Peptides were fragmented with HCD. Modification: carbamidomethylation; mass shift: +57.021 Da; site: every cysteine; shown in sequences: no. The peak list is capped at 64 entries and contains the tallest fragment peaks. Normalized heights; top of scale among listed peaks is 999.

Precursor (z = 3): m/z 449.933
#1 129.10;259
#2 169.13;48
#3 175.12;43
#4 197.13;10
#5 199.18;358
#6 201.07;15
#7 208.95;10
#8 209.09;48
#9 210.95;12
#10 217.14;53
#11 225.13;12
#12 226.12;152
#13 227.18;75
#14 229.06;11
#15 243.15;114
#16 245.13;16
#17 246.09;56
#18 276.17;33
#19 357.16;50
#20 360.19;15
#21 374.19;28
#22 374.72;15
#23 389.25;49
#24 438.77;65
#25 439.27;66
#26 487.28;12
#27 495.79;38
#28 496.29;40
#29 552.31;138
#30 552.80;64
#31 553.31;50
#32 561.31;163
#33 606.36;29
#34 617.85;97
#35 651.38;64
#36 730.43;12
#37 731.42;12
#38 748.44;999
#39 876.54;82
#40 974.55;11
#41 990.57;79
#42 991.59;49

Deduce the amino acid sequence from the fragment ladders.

The precursor appears at m/z 449.933 with charge 3+; its neutral mass is 1346.777 Da.

y ladder from the C-terminus, baseline water + proton = 19.018:
y1 175.12: +156.10 = R
y2 276.17: +101.05 = T
y3 389.25: +113.08 = L/I
y4 552.31: +163.06 = Y
y5 651.38: +99.07 = V
y6 748.44: +97.06 = P
y7 876.54: +128.10 = K
y8 990.57: +114.03 = N
Remainder from the last y ion to MH+: 357.21 = a stretch of undetermined residues

The steps fix {357.21}NKPVYLTR, where a mass stands for residues that they leave open. Read L as L or I.

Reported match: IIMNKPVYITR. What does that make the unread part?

The gap of 357.21 is IIM, calculated 357.209.
The peptide's calculated mass is 1346.774 Da.

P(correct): 99%
Labelled peaks: 169.13 -> internal-PV-CO; 175.12 -> y1; 197.13 -> internal-PV; 199.18 -> a2; 217.14 -> internal-IM-CO; 227.18 -> b2; 243.15 -> internal-NK; 245.13 -> internal-IM; 246.09 -> internal-MN; 276.17 -> y2; 360.19 -> internal-PVY; 374.19 -> internal-MNK; 374.72 -> y6 2+; 389.25 -> y3; 438.77 -> y7 2+; 439.27 -> y7 2+ isotope; 487.28 -> y8-NH3 2+; 495.79 -> y8 2+; 496.29 -> y8 2+ isotope; 552.31 -> y4; 552.80 -> y9-NH3 2+; 561.31 -> y9 2+; 617.85 -> y10 2+; 651.38 -> y5; 730.43 -> y6-H2O; 731.42 -> y6-NH3; 748.44 -> y6; 876.54 -> y7; 990.57 -> y8